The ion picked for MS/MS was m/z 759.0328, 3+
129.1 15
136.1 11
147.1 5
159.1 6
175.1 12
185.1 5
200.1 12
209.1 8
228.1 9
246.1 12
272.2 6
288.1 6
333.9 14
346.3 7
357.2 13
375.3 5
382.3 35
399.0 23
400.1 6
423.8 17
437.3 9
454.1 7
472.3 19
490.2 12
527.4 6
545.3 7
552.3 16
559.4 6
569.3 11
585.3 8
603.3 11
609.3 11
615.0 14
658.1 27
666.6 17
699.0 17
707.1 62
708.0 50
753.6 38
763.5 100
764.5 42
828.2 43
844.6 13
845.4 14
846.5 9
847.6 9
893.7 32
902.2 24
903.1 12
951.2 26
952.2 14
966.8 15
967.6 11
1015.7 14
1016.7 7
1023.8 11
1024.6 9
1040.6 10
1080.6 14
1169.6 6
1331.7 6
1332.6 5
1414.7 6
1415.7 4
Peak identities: 175.1 -> y1 | 272.2 -> y2 | 472.3 -> y4 | 569.3 -> y5 | 333.9 -> y6^2+ | 763.5 -> y7 | 382.3 -> y7^2+ | 615.0 -> y10^2+ | 707.1 -> y12^2+ | 828.2 -> y14^2+ | 893.7 -> y15^2+ | 951.2 -> y16^2+ | 1015.7 -> y17^2+ | 246.1 -> b3 | 375.3 -> b4 | 490.2 -> b5 | 1331.7 -> b12 | 423.8 -> y8-98^2+ | 609.3 -> y11-98^2+ | 844.6 -> y15-98^2+ | 966.8 -> y17-98^2+ | 228.1 -> b3-18 | 357.2 -> b4-18 | 603.3 -> b6-18 | 1414.7 -> b13-98 | 552.3 -> y5-17 or y14^3+ | 666.6 -> b12^2+ or y6 | 902.2 -> y16-98^2+ or b16^2+ | 764.5 -> y7 M+1 | 1332.6 -> b12 M+1 | 1415.7 -> b13-98 M+1
Peptide: SGTEDMLEPSRKT[Phospho]PPPLSPR
Estimated probability: 80%
Alternatives: SGTEDMLEPS[Phospho]RKTPPPLSPR (20%)
Too few site-determining ions to place the modification firmly.
Measured neutral mass: 2274.077 Da

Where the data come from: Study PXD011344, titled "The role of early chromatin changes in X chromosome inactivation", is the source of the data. Sample from Mus musculus. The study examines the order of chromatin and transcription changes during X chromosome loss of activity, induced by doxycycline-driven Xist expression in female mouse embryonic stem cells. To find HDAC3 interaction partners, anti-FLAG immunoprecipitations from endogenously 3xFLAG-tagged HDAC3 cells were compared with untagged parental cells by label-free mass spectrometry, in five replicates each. Conditions of this sample: strain: TX1072 female embryonic stem cell line or derived clone; material: embryonic stem cell nuclear extract; extract: anti-FLAG immunoprecipitation, on-bead digest. Digested with trypsin. Precursors were fragmented using HCD; instrument: Orbitrap Fusion. Fragment masses are of low resolution, good to about 0.5 m/z.